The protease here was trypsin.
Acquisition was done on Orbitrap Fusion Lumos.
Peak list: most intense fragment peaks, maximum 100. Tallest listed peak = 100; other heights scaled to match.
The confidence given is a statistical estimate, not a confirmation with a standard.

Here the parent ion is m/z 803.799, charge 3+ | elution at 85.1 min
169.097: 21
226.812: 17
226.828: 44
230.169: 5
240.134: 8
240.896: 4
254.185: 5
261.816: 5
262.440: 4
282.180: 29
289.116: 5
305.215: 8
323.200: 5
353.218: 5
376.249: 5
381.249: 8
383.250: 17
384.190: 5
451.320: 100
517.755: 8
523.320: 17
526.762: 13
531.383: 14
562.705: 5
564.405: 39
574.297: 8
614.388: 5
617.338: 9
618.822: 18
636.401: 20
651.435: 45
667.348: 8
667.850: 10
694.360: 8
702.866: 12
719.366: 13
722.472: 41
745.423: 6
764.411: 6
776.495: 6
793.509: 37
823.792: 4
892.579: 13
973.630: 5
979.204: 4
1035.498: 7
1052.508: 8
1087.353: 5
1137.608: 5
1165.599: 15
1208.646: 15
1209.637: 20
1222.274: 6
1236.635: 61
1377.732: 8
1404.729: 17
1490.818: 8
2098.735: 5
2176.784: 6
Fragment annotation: 169.097 -> internal AP; 240.134 -> internal APA; 282.180 -> internal LAP; 289.116 -> internal SNS; 305.215 -> whole tag; 353.218 -> internal LAPA; 381.249 -> internal PAIV; 451.320 -> y1; 517.755 -> b9-H2O^2; 523.320 -> internal PAIVAA; 526.762 -> b9^2; 564.405 -> y2; 574.297 -> b10-H2O^2; 614.388 -> y10-NH3^2; 617.338 -> b5; 618.822 -> b11^2; 651.435 -> y3; 667.348 -> b12^2; 667.850 -> b12^2+i; 694.360 -> b13-NH3^2; 702.866 -> b13^2; 722.472 -> y4; 764.411 -> b6; 793.509 -> y5; 892.579 -> y6; 1035.498 -> b9-NH3; 1052.508 -> b9; 1137.608 -> a10; 1165.599 -> b10; 1208.646 -> a11; 1236.635 -> b11; 1404.729 -> b13
Leading candidate: SRPYLFSNSLAPAIVAASIK[TMTpro] (low, 50%); or SRPYLFSNSLAPAIVAASLK[TMTpro] (low, 50%)
The sequence fits with Ile and with Leu.
Observed mass: 2408.375 Da